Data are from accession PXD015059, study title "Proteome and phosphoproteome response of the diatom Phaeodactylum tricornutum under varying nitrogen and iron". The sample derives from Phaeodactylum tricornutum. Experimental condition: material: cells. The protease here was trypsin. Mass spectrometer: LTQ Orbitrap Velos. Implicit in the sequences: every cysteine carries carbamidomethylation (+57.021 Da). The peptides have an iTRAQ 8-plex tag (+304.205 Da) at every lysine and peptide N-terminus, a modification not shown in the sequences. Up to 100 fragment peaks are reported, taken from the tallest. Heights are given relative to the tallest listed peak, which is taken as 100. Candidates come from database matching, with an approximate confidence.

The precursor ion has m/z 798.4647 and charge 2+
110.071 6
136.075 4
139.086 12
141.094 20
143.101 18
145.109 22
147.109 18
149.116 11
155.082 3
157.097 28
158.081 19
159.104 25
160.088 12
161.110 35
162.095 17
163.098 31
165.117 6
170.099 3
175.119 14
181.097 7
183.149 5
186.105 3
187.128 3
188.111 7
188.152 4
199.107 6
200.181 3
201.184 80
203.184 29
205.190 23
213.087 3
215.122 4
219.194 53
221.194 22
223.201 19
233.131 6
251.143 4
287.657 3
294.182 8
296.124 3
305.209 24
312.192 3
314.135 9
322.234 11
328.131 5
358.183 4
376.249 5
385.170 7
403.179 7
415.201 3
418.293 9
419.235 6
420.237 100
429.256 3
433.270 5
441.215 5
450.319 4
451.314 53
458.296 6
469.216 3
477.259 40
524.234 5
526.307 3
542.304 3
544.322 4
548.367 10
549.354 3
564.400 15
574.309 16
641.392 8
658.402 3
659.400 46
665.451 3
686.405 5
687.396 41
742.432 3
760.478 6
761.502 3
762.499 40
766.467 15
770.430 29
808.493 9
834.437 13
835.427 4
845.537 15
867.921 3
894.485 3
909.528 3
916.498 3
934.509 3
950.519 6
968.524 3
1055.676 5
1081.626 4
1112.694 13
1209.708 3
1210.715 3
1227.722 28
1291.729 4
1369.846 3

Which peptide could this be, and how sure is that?
DGPIM[+15.9949]PTLK
Conf.: confident
Also possible: none close

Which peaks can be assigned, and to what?
int. PTL-H2O = 294.182, intact tag = 305.209, int. PTL = 312.192, int. GPIM[+15.9949] = 415.201, b(1) = 420.237, y(1) = 451.314, b(2) = 477.259, y(2) = 564.400, b(3) = 574.309, a(4) = 659.400, y(3) = 665.451, b(4) = 687.396, y(4) = 762.499, precursor-CH4SO²⁺ = 766.467, b(5)-CH4SO = 770.430, b(5) = 834.437, y(5)-CH4SO = 845.537, y(5) = 909.528, y(7)-CH4SO = 1055.676, y(8)-CH4SO = 1112.694

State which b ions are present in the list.
b1, b2, b3, b4 and b5.